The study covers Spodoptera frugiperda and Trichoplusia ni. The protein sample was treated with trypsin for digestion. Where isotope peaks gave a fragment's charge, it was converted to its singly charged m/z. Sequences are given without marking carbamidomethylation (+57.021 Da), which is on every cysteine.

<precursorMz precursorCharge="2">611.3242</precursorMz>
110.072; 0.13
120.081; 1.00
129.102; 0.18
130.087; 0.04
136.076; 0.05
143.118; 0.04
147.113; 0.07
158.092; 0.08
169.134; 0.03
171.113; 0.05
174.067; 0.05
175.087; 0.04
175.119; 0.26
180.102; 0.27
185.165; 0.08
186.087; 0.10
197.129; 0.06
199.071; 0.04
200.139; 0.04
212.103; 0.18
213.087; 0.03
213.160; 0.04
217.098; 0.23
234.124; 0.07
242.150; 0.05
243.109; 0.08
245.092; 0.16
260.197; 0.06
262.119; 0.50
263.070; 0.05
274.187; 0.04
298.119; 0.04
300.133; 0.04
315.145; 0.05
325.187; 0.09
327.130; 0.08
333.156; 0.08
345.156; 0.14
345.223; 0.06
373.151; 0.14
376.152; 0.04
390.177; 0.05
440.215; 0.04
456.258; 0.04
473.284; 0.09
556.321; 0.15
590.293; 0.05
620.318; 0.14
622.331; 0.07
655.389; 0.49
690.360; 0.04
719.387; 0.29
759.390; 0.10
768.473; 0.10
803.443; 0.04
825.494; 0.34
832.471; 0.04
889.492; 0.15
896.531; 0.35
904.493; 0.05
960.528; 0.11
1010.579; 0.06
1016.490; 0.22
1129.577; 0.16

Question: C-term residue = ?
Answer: Arginine (R).

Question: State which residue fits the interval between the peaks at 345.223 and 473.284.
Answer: Taking the difference yields 128.061, in agreement with glutamine (Q), residue mass 128.059.

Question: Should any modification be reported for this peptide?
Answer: Yes. Modification(s): oxidation on M7.

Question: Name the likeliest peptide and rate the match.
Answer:
1. FNAGIVM[Oxidation]QAVR, probability 99%

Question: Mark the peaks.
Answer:
120.081: immonium F
262.119: b2+
655.389: y6-CH4SO+
896.531: y9-CH4SO+
825.494: y8-CH4SO+
719.387: y6+
175.119: y1+
245.092: b2-NH3+
556.321: y5-CH4SO+
889.492: y8+
373.151: b4-NH3+
620.318: y5+
960.528: y9+
768.473: y7-CH4SO+
186.087: NA internal
473.284: y4+
158.092: y1-NH3+
185.165: IV-CO internal
243.109: NAG internal
333.156: b3+
234.124: a2+
1010.579: y10-CH4SO+
345.223: y3+
242.150: AGI internal
390.177: b4+
171.113: GI internal
315.145: b3-H2O+
832.471: y7+
274.187: y2+
213.160: IV internal
143.118: GI-CO internal
456.258: y4-NH3+

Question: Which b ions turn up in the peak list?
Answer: b2, b3 and b4.

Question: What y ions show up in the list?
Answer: y1, y2, y3, y4, y5, y6, y7, y8 and y9.

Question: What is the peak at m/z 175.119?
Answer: You are looking at y1+ at m/z 175.119, which corresponds to the last residue (R), charge 1+.